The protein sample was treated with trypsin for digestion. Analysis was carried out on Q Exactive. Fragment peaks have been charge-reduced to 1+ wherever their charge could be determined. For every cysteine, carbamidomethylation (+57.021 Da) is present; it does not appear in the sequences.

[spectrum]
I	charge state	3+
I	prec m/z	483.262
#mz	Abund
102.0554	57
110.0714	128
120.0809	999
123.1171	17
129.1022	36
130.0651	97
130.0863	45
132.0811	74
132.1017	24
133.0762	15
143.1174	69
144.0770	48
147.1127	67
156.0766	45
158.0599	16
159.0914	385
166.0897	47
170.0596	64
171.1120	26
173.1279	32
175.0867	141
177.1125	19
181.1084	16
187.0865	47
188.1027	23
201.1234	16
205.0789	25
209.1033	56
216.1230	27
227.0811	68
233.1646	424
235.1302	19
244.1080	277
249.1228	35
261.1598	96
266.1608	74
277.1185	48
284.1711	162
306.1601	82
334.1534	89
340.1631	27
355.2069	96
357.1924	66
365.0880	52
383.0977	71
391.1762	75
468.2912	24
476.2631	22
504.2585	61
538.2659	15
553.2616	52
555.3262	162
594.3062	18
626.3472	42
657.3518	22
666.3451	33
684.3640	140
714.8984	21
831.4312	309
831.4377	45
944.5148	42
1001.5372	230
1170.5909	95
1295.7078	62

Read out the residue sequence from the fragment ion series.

The neutral mass is 1446.764 Da for the 3+ precursor at m/z 483.262.

y series, reading in from the C-terminus, initial value water plus a proton (19.018):
y1 147.1127: +128.0949 = K
y2 284.1711: +137.0584 = H
y3 355.2069: +71.0358 = A
y4 468.2912: +113.0843 = L/I
y5 555.3262: +87.0350 = S
y6 684.3640: +129.0378 = E
y7 831.4377: +147.0737 = F
y8 944.5148: +113.0771 = L/I
y9 1001.5372: +57.0224 = G
From: last y ion; to: whole peptide (MH+); difference: 446.23 = a gap, left open

Starting from a proton (1.007), the b series reads from the N-terminus:
b2 261.1598: +260.1525 = a gap (could be F + L/I, in either order)
b4 504.2585: +243.0987 = a gap (could be D + Q, or E + N, or G + W, in either order)

Across the two ladders, b 261.1598 to the complement of y 1001.5372: 186.08 = W

Reading, N- to C-terminus: <gap 260.1525>WGLFESLAHK (unresolved stretches are given as masses). Mass does not tell L from I, so L stands for either.

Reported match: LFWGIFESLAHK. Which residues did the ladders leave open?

The gap of 260.1525 is LF, calculated 260.152.
Calculated mass 1446.766 Da; observed 1446.764 Da.

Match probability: 0.99
What each peak is: 147.1127 -> y1 | 284.1711 -> y2 | 355.2069 -> y3 | 468.2912 -> y4 | 555.3262 -> y5 | 684.3640 -> y6 | 831.4377 -> y7 | 944.5148 -> y8 | 1001.5372 -> y9 | 594.3062 -> y10^2 | 261.1598 -> b2 | 504.2585 -> b4 | 129.1022 -> y1-18 | 130.0863 -> y1-17 | 266.1608 -> y2-18 | 1170.5909 -> y10-17 | 233.1646 -> a2 | 476.2631 -> a4 | 143.1174 -> int(GI-28) | 171.1120 -> int(GI) | 173.1279 -> int(SL-28) | 181.1084 -> int(AH-28) | 201.1234 -> int(SL) | 209.1033 -> int(AH) | 244.1080 -> int(WG) | 249.1228 -> int(FE-28) | 277.1185 -> int(FE) | 306.1601 -> int(FW-28) | 334.1534 -> int(FW) | 357.1924 -> int(WGI) | 391.1762 -> int(FWG) | 102.0554 -> imm. E | 110.0714 -> imm. H | 120.0809 -> imm. F | 159.0914 -> imm. W